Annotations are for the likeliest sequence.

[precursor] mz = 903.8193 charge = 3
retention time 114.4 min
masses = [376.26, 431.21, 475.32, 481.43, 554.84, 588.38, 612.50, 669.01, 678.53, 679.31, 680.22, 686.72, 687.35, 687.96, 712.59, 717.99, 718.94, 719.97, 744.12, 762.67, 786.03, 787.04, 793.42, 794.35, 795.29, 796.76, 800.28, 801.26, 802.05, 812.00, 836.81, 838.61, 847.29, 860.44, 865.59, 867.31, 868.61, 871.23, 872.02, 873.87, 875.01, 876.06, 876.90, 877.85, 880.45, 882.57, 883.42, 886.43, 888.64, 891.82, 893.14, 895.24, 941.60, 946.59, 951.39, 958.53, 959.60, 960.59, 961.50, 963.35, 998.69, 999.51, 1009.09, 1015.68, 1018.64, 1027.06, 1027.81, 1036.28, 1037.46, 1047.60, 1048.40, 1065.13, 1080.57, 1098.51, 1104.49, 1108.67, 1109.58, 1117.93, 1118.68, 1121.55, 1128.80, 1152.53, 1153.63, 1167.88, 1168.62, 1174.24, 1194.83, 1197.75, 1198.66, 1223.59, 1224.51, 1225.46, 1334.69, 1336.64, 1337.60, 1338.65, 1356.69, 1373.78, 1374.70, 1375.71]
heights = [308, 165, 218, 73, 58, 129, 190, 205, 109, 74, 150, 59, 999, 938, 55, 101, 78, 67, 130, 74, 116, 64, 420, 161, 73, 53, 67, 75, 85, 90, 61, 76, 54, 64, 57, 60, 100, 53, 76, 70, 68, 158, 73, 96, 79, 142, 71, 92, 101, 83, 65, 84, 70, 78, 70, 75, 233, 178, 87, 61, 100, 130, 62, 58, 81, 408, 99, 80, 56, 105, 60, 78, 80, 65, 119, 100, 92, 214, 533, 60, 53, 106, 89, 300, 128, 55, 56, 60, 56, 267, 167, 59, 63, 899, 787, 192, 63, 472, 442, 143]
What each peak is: y1 376.26, y2 475.32, y3 588.38, y6 960.59, y7 1047.60, y10 1373.78, y10^2 687.35, y11^2 744.12, y16^2 1015.68, b4 680.22, b5 793.42, b8 1108.67, b9 1223.59, b10 1336.64, b10^2 669.01, b18^2 1117.93, b19^2 1167.88, y10-NH3 1356.69, y10-H2O^2 678.53, a8 1080.57, b5+i 794.35, y6+i 961.50, b9+i 1224.51, b10+i 1337.60, y10+i 1374.70
Likeliest peptide: [+229.1629]-DYGDLPFADIPNDSPFQIVK[+229.1629]
Confidence in the match: high, 99%
Also possible: none found
Modifications: a TMT 6/10/11-plex tag on the N-terminus and a TMT 6/10/11-plex tag on K20; Formula: C120[13C]8H191N25[15N]2O37; Backbone bonds with an ion: 10 of 19; Source protein: Arginase-1 (ARG1, P05089); Residues: 49-68; Species: Homo sapiens; Observed mass: 2708.436 Da

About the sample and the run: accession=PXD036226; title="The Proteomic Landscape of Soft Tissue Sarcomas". The sample was prepared from Homo sapiens. The digesting enzyme was trypsin. Fragmentation was carried out by CID, with Orbitrap Fusion Lumos as the instrument. Fragments were measured at unit resolution, so match them within 0.5 m/z.